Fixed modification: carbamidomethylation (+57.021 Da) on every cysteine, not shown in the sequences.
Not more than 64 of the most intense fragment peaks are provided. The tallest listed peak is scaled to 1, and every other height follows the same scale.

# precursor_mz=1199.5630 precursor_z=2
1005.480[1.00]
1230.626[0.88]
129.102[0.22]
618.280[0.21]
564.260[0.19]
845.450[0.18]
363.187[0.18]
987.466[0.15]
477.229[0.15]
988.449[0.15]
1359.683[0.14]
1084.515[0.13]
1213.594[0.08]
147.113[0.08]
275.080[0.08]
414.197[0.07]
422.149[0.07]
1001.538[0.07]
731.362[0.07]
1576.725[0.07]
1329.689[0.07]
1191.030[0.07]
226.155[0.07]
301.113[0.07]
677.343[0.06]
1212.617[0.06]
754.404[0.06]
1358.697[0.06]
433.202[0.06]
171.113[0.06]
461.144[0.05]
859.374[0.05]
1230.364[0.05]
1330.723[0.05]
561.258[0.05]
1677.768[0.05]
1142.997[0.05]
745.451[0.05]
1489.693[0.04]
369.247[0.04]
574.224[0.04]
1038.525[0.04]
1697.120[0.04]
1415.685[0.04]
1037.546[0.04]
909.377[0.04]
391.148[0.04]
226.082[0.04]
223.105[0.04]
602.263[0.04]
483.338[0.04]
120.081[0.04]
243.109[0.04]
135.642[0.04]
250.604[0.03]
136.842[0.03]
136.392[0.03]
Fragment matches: 147.113 y1 +K, 363.187 y3 +SE, 477.229 y4 +N, 564.260 y5 +S, 677.343 y6 +L, 1005.480 y10, 1230.626 y12 +PK, 1329.689 y13 +V, 1142.997 y21++, 171.113 b2 +IG, 414.197 b4 +EN, 574.224 b5 +C, 909.377 b8 +FTS, 129.102 y1-H2O, 987.466 y10-H2O, 988.449 y10-NH3, 1212.617 y12-H2O, 1213.594 y12-NH3, 1191.030 parent-NH3++, 226.155 internal-PK, 275.080 internal-NC, 301.113 internal-GEN, 422.149 internal-NCF, 461.144 internal-GENC, 120.081 Imm-F
Proposed peptides: {"IGENCFTSCVPKPGSSLSNSEK": "90%"}
Monoisotopic mass: 2397.0941 Da
Cleavages seen: 13 of 21
Protein: Mitochondrial import inner membrane translocase subunit tim13 (tim13, Q7SBR3)
Precursor neutral mass: 2397.111 Da

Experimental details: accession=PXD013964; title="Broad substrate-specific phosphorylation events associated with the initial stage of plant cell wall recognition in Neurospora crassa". Organism(s): Neurospora crassa. Sample conditions: strain: FGSC 2489; genotype: wild type; medium: Vogel's salts, pre-grown on 2% sucrose; treatment: glucomannodextrins; dose: 2 mM; time: 2 minute. Enzyme: trypsin. Acquisition was done on Q Exactive.